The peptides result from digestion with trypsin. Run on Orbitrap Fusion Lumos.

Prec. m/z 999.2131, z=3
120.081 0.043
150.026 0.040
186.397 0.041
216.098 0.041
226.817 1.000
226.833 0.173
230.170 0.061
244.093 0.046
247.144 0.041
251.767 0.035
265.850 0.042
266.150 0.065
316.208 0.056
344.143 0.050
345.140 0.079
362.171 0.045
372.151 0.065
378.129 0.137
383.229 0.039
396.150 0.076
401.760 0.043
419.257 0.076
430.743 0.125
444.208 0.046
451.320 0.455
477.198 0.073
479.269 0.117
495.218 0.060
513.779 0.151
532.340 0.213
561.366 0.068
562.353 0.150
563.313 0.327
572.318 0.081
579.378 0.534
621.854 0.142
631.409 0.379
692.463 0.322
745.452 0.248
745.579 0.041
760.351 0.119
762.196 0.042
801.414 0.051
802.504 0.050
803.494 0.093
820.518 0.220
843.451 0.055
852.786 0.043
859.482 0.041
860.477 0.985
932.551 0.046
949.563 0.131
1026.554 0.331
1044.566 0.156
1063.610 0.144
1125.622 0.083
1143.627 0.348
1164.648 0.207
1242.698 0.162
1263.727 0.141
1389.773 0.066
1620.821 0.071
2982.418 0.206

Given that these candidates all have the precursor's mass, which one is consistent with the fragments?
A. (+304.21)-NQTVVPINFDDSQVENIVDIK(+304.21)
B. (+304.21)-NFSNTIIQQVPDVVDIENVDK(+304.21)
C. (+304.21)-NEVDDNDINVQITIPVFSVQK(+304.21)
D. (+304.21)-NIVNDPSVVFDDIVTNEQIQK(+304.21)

(D)

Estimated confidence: high
Assignments:
120.081 → imm F
216.098 → internal-TN
244.093 → internal-NE
247.144 → internal-VF
344.143 → internal-DDI
345.140 → internal-TNE
362.171 → internal-VFD
372.151 → internal-NEQ
378.129 → internal-FDD
383.229 → internal-PSVV
419.257 → b1
444.208 → internal-VTNE
451.320 → y1
477.198 → internal-VFDD
532.340 → b2
561.366 → y2-H2O
562.353 → y2-NH3
579.378 → y2
631.409 → b3
692.463 → y3
745.452 → b4
803.494 → y4-NH3
820.518 → y4
843.451 → b5-NH3
860.477 → b5
949.563 → y5
1026.554 → b7-H2O
1044.566 → b7
1063.610 → y6
1125.622 → b8-H2O
1143.627 → b8
1164.648 → y7
1242.698 → b9
1263.727 → y8
1389.773 → b10